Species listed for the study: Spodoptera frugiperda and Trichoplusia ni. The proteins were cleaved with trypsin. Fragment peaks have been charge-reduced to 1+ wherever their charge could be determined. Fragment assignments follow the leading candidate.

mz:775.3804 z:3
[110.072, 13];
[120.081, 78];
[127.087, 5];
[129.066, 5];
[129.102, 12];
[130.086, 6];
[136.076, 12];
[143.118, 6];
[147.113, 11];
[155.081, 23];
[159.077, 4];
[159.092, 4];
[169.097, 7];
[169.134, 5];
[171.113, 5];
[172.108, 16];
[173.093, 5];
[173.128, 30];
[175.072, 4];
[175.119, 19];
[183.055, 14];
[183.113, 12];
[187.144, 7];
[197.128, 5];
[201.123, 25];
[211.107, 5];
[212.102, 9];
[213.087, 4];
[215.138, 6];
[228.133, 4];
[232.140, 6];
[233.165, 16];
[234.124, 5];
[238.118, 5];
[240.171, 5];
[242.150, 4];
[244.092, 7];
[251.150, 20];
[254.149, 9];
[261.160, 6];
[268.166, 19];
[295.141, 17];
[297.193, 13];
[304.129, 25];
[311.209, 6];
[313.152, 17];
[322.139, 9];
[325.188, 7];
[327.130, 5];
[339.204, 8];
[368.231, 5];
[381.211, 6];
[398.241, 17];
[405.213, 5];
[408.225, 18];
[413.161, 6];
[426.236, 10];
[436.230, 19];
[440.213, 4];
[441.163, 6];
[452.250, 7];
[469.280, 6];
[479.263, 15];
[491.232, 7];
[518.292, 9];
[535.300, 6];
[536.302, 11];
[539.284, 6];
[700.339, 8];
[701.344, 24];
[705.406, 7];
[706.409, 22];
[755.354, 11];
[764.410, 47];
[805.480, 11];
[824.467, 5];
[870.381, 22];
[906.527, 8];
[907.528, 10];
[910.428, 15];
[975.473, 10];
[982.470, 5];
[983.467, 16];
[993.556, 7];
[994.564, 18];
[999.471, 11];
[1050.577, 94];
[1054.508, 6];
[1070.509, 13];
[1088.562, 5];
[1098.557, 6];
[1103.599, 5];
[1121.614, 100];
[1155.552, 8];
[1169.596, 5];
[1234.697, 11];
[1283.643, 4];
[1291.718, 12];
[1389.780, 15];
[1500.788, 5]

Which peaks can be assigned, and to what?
[(147.113, "y1"), (183.113, "y3²⁺"), (452.250, "y4"), (539.284, "y5"), (755.354, "y7"), (870.381, "y8"), (983.467, "y9"), (1054.508, "y10"), (1155.552, "y11"), (251.150, "b2"), (999.471, "b9"), (1070.509, "b10"), (129.102, "y1-H2O"), (130.086, "y1-NH3"), (201.123, "y2-NH3"), (910.428, "b8-H2O"), (491.232, "b9-H2O²⁺"), (242.150, "internal AAV"), (304.129, "internal SSF-H2O"), (322.139, "internal SSF"), (110.072, "immonium H"), (120.081, "immonium F")]

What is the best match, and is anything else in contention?
1. LHPMSQFSAAVTALN[Deamidated]SESSFAK (prob. 0.99)

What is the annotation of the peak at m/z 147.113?
That peak, m/z 147.113, is y1: the last residue (K), charge 1+.